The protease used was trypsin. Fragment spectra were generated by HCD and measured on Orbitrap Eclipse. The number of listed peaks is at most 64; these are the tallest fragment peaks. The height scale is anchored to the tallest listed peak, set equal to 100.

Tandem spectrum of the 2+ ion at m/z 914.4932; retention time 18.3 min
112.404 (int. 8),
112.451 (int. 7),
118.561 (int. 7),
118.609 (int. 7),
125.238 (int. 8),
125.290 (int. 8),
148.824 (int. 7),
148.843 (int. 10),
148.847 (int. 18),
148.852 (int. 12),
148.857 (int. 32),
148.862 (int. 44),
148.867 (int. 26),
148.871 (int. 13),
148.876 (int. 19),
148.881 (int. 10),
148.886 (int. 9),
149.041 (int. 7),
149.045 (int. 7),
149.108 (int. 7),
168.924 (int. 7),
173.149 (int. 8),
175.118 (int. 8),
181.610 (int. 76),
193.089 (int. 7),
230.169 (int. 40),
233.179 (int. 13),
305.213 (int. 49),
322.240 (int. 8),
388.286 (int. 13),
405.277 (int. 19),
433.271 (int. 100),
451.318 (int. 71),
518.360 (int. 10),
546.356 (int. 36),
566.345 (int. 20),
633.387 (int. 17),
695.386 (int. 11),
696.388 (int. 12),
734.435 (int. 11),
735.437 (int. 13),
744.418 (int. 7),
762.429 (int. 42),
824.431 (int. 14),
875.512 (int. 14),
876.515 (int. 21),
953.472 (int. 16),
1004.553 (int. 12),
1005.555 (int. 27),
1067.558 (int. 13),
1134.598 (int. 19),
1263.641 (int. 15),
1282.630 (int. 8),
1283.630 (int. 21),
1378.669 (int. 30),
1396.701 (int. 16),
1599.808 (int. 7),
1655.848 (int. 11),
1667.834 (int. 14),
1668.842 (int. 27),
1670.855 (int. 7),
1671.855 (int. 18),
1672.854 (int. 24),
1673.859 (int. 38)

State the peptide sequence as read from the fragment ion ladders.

Precursor m/z 914.4932 at 2+ works out to 1826.972 Da neutral mass.

y ions read from the C-terminal end; the starting point is water plus a proton (19.018):
y1 451.318: +432.300 = K(+304.21)
y2 566.345: +115.027 = D
y3 695.386: +129.041 = E
y4 824.431: +129.045 = E
y5 953.472: +129.041 = E
y ion 1282.630: +329.158 = a gap (residues unknown)
End of the y ladder to MH+: 545.35 = a gap (could be L/I + Q, after taking off the terminal +304.21, in either order)

b fragments, read from the N-terminus, starting with one proton (1.007):
b1 433.271: +432.264 = Q with the terminal +304.21
b2 546.356: +113.085 = L/I
b3 633.387: +87.031 = S
b4 762.429: +129.042 = E
b5 875.512: +113.083 = L/I
b6 1004.553: +129.041 = E

[TMTpro]-QLSEIEEEDK[TMTpro], calculated mass 1826.976 Da, is the peptide that was matched. These steps cannot tell L from I.

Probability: 99%
Fragment assignments: {"whole tag": 305.213, "a1": 405.277, "b1": 433.271, "y1": 451.318, "a2": 518.360, "b2": 546.356, "y2": 566.345, "b3": 633.387, "y3": 695.386, "a4": 734.435, "b4-H2O": 744.418, "b4": 762.429, "y4": 824.431, "b5": 875.512, "y5": 953.472, "b6": 1004.553, "y8": 1282.630}